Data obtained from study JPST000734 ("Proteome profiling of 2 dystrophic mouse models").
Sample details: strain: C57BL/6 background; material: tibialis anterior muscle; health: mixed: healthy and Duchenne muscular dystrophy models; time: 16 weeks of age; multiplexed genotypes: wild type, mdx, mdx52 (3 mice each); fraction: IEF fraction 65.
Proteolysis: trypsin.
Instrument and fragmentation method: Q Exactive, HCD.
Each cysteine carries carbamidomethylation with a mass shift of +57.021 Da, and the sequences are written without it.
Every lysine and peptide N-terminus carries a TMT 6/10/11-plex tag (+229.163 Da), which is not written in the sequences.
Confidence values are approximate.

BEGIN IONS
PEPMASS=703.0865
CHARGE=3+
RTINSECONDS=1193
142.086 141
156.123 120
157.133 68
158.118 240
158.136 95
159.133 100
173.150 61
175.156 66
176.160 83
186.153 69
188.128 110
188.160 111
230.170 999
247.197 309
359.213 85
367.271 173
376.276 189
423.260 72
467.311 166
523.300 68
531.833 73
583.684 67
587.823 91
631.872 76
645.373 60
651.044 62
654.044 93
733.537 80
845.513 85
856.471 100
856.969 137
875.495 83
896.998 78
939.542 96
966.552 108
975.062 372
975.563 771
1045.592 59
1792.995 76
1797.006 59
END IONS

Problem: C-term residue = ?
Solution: K (lysine).

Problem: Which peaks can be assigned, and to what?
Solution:
y1 376.276
y2 733.537
y2++ 367.271
y4++ 467.311
y5++ 531.833
y7++ 631.872
y9+++ 583.684
b1 359.213
b3 845.513
b3++ 423.260
b5 1045.592
b5++ 523.300
b6++ 587.823
cleaved tag 230.170

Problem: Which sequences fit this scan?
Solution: EKEAEEAEKK
Match confidence: 0.99